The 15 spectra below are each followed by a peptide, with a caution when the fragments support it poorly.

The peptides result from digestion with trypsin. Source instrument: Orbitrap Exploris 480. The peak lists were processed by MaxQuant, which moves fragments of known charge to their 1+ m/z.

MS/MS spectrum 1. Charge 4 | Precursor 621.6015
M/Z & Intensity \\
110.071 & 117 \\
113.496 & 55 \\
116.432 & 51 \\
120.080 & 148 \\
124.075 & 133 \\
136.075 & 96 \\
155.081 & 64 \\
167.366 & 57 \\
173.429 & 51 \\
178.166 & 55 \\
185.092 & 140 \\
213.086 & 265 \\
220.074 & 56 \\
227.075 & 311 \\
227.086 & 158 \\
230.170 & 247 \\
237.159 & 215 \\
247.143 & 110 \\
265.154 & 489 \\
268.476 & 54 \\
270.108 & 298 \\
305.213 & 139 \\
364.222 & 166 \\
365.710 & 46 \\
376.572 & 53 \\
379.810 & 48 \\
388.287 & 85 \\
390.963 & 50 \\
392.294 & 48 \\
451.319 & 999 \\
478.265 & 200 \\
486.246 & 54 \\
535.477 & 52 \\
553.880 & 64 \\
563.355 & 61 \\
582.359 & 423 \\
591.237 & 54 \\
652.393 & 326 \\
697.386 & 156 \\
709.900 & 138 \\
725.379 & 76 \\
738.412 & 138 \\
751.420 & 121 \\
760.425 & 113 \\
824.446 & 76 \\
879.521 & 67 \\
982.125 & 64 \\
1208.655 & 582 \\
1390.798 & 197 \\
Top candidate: (tmtpro)-FESGVLRDPITIGPDMK(tmtpro) (confident)
Error: +0.7 ppm
Intensity explained: 42%
Identified fragments:
Imm-F 120.08
internal-GPD 270.11
tag ion 305.21
y1 451.32
y2 582.36
y3 697.39
b10++ 709.90
b4 725.38
b11-H2O++ 751.42
b11++ 760.43
b5 824.45
b8 1208.66

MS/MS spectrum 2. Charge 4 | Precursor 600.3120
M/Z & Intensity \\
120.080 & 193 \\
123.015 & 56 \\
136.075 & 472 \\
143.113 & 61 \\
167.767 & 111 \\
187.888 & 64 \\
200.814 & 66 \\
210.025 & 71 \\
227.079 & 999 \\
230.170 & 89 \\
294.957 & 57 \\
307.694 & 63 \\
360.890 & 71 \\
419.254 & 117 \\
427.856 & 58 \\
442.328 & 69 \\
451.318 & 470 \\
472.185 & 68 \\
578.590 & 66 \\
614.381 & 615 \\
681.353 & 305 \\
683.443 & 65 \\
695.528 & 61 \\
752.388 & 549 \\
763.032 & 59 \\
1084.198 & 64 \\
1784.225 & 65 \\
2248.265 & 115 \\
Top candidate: (tmtpro)-NFDALADC(cam)LTDMIYK(tmtpro) (probable)
Error: -0.7 ppm
Intensity explained: 54%
Identified fragments:
Imm-F 120.08
Imm-Y 136.08
y2++ 307.69
b1 419.25
y1 451.32
y2 614.38
b3 681.35
b4 752.39

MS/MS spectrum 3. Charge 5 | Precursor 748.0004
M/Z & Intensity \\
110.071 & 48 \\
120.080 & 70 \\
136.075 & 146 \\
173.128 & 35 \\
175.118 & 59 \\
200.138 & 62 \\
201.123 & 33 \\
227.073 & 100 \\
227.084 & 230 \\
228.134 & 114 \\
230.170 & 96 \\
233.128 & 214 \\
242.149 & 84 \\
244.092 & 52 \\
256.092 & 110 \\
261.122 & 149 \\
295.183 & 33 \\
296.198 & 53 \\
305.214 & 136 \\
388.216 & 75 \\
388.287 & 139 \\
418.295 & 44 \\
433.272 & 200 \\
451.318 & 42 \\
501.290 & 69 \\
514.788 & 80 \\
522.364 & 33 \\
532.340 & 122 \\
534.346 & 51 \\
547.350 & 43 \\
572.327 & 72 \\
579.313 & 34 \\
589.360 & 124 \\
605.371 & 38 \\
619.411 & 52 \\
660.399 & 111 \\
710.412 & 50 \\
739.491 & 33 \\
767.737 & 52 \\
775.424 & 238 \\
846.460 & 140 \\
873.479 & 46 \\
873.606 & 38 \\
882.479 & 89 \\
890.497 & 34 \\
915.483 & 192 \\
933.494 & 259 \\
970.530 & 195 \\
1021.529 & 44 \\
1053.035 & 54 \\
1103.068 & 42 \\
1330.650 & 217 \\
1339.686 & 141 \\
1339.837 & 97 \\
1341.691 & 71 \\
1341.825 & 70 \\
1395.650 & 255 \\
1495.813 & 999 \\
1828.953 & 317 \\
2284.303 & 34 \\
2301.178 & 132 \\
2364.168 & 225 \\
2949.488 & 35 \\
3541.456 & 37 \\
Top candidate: (tmtpro)-QVGADASLQVVPYYNK(tmtpro)PTQEGM(ox)YLHFR (probable)
Error: +7.5 ppm
Intensity explained: 39%
Identified fragments:
Imm-H 110.07
Imm-F 120.08
Imm-Y 136.08
y1 175.12
internal-VGA 228.13
internal-GAD 244.09
internal-VVP 296.20
tag ion 305.21
b1 433.27
b2 532.34
y4 572.33
b3 589.36
b4 660.40
internal-YNK(tmtpro) 710.41
b5 775.42
b6 846.46
internal-YYNK(tmtpro) 873.48
b7-H2O 915.48
b7 933.49
internal-PYYNK(tmtpro) 970.53
y11-CH4SO 1330.65
y16 2364.17

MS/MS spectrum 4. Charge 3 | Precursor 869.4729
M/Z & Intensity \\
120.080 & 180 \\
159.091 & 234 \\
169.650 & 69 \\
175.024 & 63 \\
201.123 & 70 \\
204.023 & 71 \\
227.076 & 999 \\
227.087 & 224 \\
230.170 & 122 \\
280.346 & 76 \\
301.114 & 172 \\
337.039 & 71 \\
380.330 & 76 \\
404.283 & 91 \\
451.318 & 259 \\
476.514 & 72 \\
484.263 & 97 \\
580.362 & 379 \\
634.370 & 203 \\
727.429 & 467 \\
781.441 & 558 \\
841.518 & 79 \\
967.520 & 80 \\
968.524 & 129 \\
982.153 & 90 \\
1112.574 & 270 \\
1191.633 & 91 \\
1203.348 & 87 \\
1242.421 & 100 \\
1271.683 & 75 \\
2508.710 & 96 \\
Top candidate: (tmtpro)-VTEFWSGLGQDLELFEK(tmtpro) (probable)
Error: +1.7 ppm
Intensity explained: 46%
Identified fragments:
Imm-F 120.08
Imm-W 159.09
internal-GQD 301.11
b1 404.28
y1 451.32
y2 580.36
b3 634.37
y3 727.43
b4 781.44
b5 967.52

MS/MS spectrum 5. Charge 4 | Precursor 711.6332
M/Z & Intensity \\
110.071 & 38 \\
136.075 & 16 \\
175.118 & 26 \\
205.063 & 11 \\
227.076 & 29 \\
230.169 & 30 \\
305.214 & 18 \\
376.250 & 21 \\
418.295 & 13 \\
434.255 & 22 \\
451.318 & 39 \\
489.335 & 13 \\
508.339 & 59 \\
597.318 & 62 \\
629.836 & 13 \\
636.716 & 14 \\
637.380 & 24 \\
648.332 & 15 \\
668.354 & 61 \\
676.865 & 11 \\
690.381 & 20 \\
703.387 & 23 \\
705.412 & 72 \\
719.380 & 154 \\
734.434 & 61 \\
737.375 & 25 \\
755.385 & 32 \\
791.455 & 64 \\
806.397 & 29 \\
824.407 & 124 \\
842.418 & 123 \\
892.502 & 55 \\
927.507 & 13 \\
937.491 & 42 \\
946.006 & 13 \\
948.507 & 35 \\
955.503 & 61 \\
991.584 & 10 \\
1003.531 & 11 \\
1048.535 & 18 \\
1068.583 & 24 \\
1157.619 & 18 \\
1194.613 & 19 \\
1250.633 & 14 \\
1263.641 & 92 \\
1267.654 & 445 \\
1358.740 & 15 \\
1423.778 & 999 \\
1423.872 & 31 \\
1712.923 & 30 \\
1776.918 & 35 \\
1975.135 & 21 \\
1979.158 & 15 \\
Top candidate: (tmtpro)-EYASSILGM(ox)TLVTHQTGPEGK(tmtpro) (confident)
Error: +0.2 ppm
Intensity explained: 32%
Identified fragments:
Imm-H 110.07
Imm-Y 136.08
tag ion 305.21
b1 434.26
y1 451.32
y2 508.34
b2 597.32
y9++ 629.84
y3 637.38
b3 668.35
y4 734.43
b4-H2O 737.38
b4 755.39
y5 791.46
b5-H2O 824.41
b5 842.42
y6 892.50
a6 927.51
b6-H2O 937.49
p+++ 948.51
b6 955.50
y7-NH3 1003.53
b7 1068.58
y8 1157.62

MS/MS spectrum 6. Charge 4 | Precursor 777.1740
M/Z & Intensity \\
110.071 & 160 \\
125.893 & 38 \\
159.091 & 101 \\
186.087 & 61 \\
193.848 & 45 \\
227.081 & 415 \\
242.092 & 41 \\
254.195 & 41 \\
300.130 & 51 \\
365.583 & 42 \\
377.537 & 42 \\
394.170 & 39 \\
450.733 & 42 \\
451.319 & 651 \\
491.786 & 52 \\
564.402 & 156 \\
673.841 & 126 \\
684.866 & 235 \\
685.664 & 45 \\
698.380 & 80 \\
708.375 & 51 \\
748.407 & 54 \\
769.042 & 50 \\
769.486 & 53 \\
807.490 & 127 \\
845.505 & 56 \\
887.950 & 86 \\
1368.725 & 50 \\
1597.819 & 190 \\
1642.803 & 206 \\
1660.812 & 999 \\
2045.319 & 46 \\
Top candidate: (tmtpro)-LSPATAHM(ox)TDLSDIGQNLLDQIK(tmtpro) (probable)
Error: -0.1 ppm
Intensity explained: 57%
Identified fragments:
Imm-H 110.07
internal-GQ 186.09
internal-GQN 300.13
y1 451.32
b7++ 491.79
y2 564.40
y4 807.49
b6 845.51
b13-H2O 1642.80
b13 1660.81

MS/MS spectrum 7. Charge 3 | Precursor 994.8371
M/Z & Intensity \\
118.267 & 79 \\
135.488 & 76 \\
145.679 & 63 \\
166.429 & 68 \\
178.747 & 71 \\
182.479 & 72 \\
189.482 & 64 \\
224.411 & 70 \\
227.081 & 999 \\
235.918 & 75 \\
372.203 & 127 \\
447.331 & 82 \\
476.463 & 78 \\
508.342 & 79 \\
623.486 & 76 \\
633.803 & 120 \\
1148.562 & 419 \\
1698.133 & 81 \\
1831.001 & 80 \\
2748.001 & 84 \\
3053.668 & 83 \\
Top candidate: (tmtpro)-VDSHAYNGYFVPPNYDSMIGK(tmtpro) (possible)
Identified fragments:
b4++ 372.20
y2 508.34
b8 1148.56

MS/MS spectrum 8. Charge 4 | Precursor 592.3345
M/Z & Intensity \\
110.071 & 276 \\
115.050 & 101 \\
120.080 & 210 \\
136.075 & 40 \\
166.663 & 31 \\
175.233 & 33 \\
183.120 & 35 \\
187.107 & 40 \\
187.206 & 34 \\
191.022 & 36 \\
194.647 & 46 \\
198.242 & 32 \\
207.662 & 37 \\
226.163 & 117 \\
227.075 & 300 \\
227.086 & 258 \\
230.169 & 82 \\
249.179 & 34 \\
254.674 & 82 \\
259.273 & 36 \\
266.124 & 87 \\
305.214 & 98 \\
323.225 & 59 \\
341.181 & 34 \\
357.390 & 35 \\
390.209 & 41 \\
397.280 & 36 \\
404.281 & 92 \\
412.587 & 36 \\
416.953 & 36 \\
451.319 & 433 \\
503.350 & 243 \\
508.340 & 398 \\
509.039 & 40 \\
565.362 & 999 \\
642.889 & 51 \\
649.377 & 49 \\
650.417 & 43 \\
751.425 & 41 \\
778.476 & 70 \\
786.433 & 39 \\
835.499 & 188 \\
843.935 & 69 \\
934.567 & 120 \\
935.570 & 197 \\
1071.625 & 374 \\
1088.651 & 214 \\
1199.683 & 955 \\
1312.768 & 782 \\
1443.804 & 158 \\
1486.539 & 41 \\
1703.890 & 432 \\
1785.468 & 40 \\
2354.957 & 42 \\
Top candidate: (tmtpro)-VVFQGVHQLMGSDVGGK(tmtpro) (confident)
Error: +0.7 ppm
Intensity explained: 69%
Identified fragments:
Imm-H 110.07
internal-GG 115.05
Imm-F 120.08
y1++ 226.16
y2++ 254.67
internal-HQ 266.12
tag ion 305.21
b1 404.28
y1 451.32
b2 503.35
y2 508.34
y3 565.36
b3 650.42
b4 778.48
b5 835.50
b6 934.57
b7 1071.63
b8 1199.68
b9 1312.77
b10 1443.80

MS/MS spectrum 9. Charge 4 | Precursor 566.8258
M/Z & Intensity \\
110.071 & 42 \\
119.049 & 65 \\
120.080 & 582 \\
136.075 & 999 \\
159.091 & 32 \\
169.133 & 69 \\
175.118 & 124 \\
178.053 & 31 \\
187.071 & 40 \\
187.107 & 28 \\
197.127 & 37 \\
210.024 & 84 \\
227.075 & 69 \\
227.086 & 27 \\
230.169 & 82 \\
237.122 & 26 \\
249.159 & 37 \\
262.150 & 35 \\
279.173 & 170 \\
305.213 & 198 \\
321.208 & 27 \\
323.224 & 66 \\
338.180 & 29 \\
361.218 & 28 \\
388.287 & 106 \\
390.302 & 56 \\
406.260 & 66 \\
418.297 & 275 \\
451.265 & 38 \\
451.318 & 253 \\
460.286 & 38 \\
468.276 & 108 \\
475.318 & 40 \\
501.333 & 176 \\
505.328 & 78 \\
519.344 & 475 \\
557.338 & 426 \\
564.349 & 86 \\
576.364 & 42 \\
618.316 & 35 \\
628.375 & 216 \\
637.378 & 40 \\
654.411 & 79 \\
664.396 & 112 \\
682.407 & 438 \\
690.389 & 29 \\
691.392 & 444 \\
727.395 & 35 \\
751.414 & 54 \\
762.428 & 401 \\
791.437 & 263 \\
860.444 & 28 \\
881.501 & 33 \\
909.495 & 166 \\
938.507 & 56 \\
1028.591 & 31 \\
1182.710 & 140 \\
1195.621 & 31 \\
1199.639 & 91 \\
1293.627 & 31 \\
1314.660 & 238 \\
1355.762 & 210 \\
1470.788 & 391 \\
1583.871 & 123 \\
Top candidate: (tmtpro)-ITYIDGDK(tmtpro)GELLYR (confident)
Error: +1.4 ppm
Intensity explained: 36%
Identified fragments:
Imm-Y 136.08
y1 175.12
tag ion 305.21
y2 338.18
a1 390.30
b1 418.30
y3 451.27
b2-H2O 501.33
b2 519.34
y4 564.35
a3 654.41
b3-H2O 664.40
b3 682.41
y7 1182.71

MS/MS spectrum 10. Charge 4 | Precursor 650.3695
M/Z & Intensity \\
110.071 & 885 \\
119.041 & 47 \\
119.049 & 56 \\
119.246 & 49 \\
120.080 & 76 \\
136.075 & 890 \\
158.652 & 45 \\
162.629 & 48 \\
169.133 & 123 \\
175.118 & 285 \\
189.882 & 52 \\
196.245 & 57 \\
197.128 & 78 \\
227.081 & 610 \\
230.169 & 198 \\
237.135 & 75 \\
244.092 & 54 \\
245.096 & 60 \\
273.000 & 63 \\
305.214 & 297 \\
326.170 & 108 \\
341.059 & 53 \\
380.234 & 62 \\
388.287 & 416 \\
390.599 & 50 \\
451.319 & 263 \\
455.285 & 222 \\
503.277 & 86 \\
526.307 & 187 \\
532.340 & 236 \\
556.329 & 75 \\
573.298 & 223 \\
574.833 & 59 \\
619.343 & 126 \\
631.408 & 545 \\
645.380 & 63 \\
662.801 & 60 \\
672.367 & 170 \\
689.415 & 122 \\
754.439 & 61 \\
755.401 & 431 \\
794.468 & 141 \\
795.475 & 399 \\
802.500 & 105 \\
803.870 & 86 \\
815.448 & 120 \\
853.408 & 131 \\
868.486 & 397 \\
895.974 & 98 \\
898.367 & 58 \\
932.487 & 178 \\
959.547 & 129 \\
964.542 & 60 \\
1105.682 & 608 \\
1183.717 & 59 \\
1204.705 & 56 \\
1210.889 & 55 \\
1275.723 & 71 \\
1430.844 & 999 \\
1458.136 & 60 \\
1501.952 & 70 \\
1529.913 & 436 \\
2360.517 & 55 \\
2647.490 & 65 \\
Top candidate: (tmtpro)-DGK(tmtpro)PVPIDVHLM(ox)VSPVDR (probable)
Error: -0.3 ppm
Intensity explained: 44%
Identified fragments:
Imm-H 110.07
y1 175.12
tag ion 305.21
internal-PID 326.17
b3++ 455.29
b10+++ 556.33
y5 573.30
y6 672.37
y7-CH4SO 755.40
y8-CH4SO 868.49
y8 932.49
b5 1105.68
b8 1430.84
b9 1529.91

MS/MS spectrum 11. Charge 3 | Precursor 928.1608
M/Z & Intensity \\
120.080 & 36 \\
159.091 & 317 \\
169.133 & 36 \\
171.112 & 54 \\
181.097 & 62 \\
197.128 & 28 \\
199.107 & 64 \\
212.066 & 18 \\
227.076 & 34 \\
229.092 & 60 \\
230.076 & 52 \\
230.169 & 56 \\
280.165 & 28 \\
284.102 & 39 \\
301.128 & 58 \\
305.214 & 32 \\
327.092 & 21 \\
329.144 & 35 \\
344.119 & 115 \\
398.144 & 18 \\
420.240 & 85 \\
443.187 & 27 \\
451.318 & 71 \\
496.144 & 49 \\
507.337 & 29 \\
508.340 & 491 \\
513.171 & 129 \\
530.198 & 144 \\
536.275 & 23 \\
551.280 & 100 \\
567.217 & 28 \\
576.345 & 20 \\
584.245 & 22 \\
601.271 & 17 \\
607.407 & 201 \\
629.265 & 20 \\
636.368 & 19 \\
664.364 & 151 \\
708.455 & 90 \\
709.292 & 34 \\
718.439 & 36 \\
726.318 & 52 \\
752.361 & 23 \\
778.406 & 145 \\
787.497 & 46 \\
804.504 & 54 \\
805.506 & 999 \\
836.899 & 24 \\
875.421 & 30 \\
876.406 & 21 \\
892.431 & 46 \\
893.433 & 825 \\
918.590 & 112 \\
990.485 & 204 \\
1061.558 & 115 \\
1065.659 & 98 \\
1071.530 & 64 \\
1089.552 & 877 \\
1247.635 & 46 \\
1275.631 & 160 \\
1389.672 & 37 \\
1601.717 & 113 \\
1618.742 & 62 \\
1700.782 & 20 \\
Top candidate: (tmtpro)-DMINDPVWNNDVFLPTVGK(tmtpro) (confident)
Error: -1.8 ppm
Intensity explained: 88%
Identified fragments:
Imm-F 120.08
Imm-W 159.09
internal-PV-CO 169.13
internal-PT-CO 171.11
internal-PT-H2O 181.10
internal-PV 197.13
internal-PT 199.11
internal-NN 229.09
internal-ND 230.08
internal-WN 301.13
tag ion 305.21
internal-NDV 329.14
internal-NND 344.12
b1 420.24
internal-NNDV 443.19
y1 451.32
y2 508.34
internal-WNND 530.20
b2 551.28
y3 607.41
a3 636.37
b3 664.36
y4 708.46
internal-PVWNND 726.32
b4 778.41
y5-H2O 787.50
y5 805.51
b5-H2O 875.42
b5-NH3 876.41
b5 893.43
y6 918.59
b6 990.49
a7 1061.56
y7 1065.66
b7 1089.55
a8 1247.64
b8 1275.63
b9 1389.67
b11-NH3 1601.72
b11 1618.74
b12-NH3 1700.78

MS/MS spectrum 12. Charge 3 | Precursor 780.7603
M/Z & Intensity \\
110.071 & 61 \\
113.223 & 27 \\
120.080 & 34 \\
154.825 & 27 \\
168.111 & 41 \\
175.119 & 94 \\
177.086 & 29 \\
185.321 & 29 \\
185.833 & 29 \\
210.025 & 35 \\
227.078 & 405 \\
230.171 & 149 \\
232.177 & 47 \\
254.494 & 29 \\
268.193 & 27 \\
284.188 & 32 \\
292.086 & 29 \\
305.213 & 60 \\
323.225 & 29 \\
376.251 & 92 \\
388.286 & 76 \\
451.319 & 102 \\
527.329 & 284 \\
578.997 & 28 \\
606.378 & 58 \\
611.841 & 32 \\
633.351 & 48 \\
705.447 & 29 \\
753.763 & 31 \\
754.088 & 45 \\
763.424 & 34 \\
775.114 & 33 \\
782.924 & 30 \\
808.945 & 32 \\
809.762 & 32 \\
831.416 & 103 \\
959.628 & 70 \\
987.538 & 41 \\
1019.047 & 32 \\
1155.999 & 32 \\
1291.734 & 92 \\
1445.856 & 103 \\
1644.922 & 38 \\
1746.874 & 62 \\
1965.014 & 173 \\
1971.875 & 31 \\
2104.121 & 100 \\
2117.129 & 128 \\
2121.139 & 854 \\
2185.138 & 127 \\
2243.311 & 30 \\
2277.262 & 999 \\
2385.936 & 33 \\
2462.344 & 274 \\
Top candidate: (tmtpro)-AEGAM(ox)DAGNMLK(tmtpro)PALAR (probable)
Error: +0.2 ppm
Intensity explained: 19%
Identified fragments:
y1 175.12
tag ion 305.21
b1 376.25
y5 527.33
b4 633.35
b6-CH4SO 831.42
y6 959.63
y11 1445.86
y16 1965.01

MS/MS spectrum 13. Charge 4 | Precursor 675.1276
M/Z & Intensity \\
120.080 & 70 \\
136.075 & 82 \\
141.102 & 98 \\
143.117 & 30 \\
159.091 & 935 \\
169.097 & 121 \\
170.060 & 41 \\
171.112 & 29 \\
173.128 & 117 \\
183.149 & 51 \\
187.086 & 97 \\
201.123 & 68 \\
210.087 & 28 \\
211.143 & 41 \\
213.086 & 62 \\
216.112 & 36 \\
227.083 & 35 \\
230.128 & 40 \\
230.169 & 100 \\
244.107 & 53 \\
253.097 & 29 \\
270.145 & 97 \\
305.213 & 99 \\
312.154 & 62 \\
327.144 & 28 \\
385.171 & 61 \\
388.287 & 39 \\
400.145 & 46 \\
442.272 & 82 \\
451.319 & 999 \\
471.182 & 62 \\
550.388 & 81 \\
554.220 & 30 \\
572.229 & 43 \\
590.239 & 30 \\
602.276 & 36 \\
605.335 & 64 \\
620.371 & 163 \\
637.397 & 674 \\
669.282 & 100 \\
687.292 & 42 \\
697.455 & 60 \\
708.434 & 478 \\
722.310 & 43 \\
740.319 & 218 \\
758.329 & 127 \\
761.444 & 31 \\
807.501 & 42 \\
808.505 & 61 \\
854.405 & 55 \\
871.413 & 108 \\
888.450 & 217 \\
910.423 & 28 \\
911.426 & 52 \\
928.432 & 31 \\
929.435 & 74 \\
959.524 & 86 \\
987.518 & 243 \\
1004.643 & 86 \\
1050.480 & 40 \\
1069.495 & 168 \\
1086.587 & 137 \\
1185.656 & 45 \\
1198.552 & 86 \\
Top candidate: (tmtpro)-HYAPDVVVFDVM(ox)PPLFVK(tmtpro) (confident)
Error: -3.1 ppm
Intensity explained: 32%
Identified fragments:
Imm-F 120.08
Imm-Y 136.08
tag ion 305.21
internal-PDV 312.15
b1 442.27
y1 451.32
y2 550.39
b2 605.34
y3 697.46
b5 888.45
a6 959.52
b6 987.52
y6 1004.64
b7 1086.59
b8 1185.66

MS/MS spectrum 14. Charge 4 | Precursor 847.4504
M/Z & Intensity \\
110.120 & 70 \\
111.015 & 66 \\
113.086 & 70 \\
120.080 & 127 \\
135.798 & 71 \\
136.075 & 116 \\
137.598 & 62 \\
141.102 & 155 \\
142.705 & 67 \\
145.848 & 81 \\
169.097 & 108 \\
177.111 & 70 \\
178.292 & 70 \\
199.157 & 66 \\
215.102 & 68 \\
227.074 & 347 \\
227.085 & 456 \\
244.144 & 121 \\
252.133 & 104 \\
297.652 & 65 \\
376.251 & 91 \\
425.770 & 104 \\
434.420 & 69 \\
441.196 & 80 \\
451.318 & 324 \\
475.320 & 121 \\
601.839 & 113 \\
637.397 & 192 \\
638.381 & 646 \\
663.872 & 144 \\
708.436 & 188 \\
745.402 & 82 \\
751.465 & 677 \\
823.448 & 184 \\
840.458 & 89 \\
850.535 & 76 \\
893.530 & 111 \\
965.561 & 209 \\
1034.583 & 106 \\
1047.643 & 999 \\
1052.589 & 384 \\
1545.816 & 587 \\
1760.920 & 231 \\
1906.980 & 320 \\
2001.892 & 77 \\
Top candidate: (tmtpro)-AVYIVDSPAM(ox)LFDVGYYDPTELRK(tmtpro) (probable)
Error: -1.2 ppm
Intensity explained: 60%
Identified fragments:
Imm-F 120.08
Imm-Y 136.08
internal-PA-CO 141.10
internal-PA 169.10
internal-VD 215.10
b1 376.25
y1 451.32
b2 475.32
b3 638.38
b4 751.47
b5 850.54
b6 965.56
b7-H2O 1034.58
y6 1047.64
b7 1052.59
y10 1545.82
y13 1906.98

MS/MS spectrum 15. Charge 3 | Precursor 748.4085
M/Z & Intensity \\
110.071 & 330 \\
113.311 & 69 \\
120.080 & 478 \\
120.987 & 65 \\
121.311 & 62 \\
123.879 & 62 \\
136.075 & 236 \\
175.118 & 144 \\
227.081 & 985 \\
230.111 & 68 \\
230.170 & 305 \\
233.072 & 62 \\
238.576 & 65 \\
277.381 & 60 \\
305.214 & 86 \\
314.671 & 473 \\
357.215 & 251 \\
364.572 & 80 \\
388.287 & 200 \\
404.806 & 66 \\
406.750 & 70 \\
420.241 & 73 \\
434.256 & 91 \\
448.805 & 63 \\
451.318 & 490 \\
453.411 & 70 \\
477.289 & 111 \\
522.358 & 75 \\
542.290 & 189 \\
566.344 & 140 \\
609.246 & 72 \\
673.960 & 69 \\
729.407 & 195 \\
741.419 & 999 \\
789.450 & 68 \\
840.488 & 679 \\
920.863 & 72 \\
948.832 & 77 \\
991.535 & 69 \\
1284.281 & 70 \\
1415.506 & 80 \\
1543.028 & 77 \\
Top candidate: (tmtpro)-EHGLVIFADEVYDK(tmtpro) (confident)
Error: -4.2 ppm
Intensity explained: 54%
Identified fragments:
Imm-H 110.07
Imm-F 120.08
Imm-Y 136.08
tag ion 305.21
b3++ 314.67
b1 434.26
y1 451.32
b6++ 477.29
y2 566.34
y3 729.41
b4 741.42
b5 840.49